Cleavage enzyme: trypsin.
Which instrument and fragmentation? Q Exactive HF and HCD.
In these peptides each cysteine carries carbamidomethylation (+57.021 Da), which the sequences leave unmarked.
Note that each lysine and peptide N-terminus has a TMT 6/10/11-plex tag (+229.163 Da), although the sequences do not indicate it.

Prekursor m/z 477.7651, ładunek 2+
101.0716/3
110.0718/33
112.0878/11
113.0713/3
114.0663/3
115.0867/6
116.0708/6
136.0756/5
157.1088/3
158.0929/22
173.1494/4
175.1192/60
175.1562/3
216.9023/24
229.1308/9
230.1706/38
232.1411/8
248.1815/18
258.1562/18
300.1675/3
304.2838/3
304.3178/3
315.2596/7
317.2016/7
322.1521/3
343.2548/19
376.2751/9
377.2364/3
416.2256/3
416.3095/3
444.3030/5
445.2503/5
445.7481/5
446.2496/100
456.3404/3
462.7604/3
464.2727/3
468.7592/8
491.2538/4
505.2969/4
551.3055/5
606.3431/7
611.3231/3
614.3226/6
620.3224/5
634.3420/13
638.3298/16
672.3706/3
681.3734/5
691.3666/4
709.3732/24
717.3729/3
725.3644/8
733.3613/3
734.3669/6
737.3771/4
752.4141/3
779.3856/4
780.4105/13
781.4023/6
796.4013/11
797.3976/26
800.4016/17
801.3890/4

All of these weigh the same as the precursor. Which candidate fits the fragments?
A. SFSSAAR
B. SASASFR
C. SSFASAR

A; SFSSAAR. Count the b and y ions that match: 8 for A, 4 for B and 6 for C.

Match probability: 95%
Fragment ions: {"imm. R-NH3": 112.0878, "y1-H2O": 157.1088, "y1-NH3": 158.0929, "y1": 175.1192, "y2-NH3": 229.1308, "tag ion": 230.1706, "y3-NH3": 300.1675, "b1": 317.2016, "b2": 464.2727, "parent-H2O^2+": 468.7592, "y5": 491.2538, "b3": 551.3055, "b4-H2O": 620.3224, "b4": 638.3298, "a5": 681.3734, "b5-H2O": 691.3666, "b5": 709.3732, "a6": 752.4141, "b6": 780.4105}